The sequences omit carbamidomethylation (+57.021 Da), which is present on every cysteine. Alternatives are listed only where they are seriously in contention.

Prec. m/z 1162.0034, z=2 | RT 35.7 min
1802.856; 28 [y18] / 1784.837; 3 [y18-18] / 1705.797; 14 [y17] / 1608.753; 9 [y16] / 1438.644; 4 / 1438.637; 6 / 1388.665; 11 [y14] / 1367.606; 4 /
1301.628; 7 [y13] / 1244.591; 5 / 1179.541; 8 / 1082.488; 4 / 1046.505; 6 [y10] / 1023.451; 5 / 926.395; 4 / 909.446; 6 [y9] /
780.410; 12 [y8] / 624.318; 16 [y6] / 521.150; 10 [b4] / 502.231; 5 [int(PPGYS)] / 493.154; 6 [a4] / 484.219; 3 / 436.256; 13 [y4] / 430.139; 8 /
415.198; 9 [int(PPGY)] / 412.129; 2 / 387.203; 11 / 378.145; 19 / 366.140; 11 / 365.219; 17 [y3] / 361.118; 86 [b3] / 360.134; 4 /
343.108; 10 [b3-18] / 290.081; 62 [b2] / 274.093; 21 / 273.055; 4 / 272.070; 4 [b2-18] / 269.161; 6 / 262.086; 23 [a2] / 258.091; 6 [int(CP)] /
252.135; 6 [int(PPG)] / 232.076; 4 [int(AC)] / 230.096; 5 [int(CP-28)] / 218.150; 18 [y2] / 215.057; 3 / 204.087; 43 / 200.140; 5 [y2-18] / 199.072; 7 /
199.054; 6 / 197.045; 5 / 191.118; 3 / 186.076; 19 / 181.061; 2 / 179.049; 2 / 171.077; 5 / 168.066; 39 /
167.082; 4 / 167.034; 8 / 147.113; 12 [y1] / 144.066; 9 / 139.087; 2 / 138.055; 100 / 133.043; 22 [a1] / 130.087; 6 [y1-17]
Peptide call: CEACPPGYSGPTHEGVGMAFAK, almost certain
Elemental formula: C99H147N27O32S3 | Monoisotopic mass: 2321.9868 Da | Error: +2.4 ppm | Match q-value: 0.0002 | Species: Equus caballus | Measured neutral mass: 2321.992 Da

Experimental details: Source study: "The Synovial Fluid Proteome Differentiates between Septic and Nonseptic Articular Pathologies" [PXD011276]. Source organism: Equus caballus. Synovial fluid treated with hyaluronidase, low-abundance proteins enriched with ProteoMiner beads, on-bead trypsin digestion with RapiGest; nano-LC C18 2 h gradient, Q Exactive HF positive DDA top12 HCD; Progenesis QI label-free quantification. Recorded for this sample: material: synovial fluid; health: osteochondrosis; extract: ProteoMiner low-abundance protein enrichment, on-bead tryptic digest. The enzyme used for digestion was trypsin.